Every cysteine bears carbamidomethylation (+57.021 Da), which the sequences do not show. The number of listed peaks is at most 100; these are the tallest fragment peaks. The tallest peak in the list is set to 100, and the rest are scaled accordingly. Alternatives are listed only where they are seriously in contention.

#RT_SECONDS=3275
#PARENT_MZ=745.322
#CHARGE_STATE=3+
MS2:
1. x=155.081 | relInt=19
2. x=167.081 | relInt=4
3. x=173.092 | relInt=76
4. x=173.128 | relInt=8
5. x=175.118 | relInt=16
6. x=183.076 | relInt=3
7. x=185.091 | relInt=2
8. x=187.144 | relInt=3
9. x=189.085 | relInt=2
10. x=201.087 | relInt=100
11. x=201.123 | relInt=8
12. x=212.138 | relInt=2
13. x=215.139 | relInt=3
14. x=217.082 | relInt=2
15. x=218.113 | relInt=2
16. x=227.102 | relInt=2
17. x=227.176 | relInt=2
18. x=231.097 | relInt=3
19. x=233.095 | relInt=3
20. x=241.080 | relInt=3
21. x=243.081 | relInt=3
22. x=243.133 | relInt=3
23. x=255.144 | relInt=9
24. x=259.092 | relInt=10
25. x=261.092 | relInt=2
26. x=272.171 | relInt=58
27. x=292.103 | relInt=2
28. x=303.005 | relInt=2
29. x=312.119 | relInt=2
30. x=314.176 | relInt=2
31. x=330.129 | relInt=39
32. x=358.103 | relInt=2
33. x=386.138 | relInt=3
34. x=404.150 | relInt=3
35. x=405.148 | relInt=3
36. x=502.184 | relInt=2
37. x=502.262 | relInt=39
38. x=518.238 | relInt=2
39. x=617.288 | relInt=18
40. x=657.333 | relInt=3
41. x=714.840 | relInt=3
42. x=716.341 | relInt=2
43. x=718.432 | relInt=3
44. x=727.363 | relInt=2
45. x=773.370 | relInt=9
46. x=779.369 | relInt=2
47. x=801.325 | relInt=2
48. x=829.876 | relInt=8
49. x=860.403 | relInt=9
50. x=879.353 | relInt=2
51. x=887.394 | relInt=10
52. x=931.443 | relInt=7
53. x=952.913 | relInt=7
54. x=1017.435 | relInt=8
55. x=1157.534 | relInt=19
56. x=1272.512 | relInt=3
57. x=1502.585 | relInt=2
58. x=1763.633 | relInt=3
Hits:
1. AEEMDTEDRPEASGVDTEPR - 99%
Modifications: none
Protein: EH domain-binding protein 1-like protein 1 (EHBP1L1, Q8N3D4)
Protein positions: 378-397
Organism: Homo sapiens
Labelled peaks:
- 173.092: a2
- 175.118: y1
- 183.076: b2-H2O
- 189.085: DT-CO internal
- 201.087: b2
- 217.082: DT internal
- 227.102: PE internal
- 231.097: TE internal
- 233.095: EM-CO internal
- 241.080: EE-H2O internal
- 243.081: EM-H2O internal
- 255.144: y2-NH3
- 259.092: EE internal
- 261.092: EM internal
- 272.171: y2
- 312.119: b3-H2O
- 330.129: b3
- 502.262: y4
- 617.288: y5
- 657.333: y12²⁺
- 714.840: y13²⁺
- 773.370: y7
- 779.369: y14²⁺
- 829.876: y15²⁺
- 860.403: y8
- 887.394: y16²⁺
- 931.443: y9
- 952.913: y17²⁺
- 1017.435: y18²⁺
- 1157.534: y11

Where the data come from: This sample is of Homo sapiens origin. Sample conditions: material: cell line; strain: OVKATE. Proteolysis: trypsin. Tandem mass spectra were obtained by HCD.